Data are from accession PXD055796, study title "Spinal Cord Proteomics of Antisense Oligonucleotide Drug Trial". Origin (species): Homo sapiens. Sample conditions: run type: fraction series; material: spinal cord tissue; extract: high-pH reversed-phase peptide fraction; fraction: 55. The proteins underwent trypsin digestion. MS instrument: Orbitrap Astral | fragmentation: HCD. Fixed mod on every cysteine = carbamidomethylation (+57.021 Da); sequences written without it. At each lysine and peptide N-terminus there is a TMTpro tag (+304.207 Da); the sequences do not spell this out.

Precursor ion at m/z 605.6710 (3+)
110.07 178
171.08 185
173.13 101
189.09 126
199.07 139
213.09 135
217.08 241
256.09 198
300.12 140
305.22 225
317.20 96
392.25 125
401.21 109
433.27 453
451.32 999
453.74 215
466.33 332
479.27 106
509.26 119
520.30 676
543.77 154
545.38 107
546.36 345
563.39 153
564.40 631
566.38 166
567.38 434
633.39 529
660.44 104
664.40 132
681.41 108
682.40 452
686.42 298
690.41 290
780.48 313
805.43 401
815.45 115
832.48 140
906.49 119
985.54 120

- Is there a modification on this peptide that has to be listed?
  Yes, specifically deamidation on N5.

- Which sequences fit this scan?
  SQIGN[+0.9840]TESELK
Estimated probability: 99%

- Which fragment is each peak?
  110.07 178 none
171.08 185 none
173.13 101 none
189.09 126 int(N[+0.9840]T-CO)
199.07 139 int(N[+0.9840]T-H2O)
213.09 135 none
217.08 241 int(N[+0.9840]T)
256.09 198 none
300.12 140 none
305.22 225 tag ion
317.20 96 none
392.25 125 b1
401.21 109 none
433.27 453 none
451.32 999 y1
453.74 215 none
466.33 332 none
479.27 106 none
509.26 119 none
520.30 676 b2
543.77 154 none
545.38 107 none
546.36 345 none
563.39 153 none
564.40 631 y2
566.38 166 none
567.38 434 none
633.39 529 b3
660.44 104 none
664.40 132 none
681.41 108 none
682.40 452 none
686.42 298 none
690.41 290 b4
780.48 313 y4
805.43 401 b5
815.45 115 none
832.48 140 none
906.49 119 b6
985.54 120 none

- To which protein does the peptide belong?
  Ganglioside-induced differentiation-associated protein 1 (GDAP1, Q8TB36), residues 162 to 172.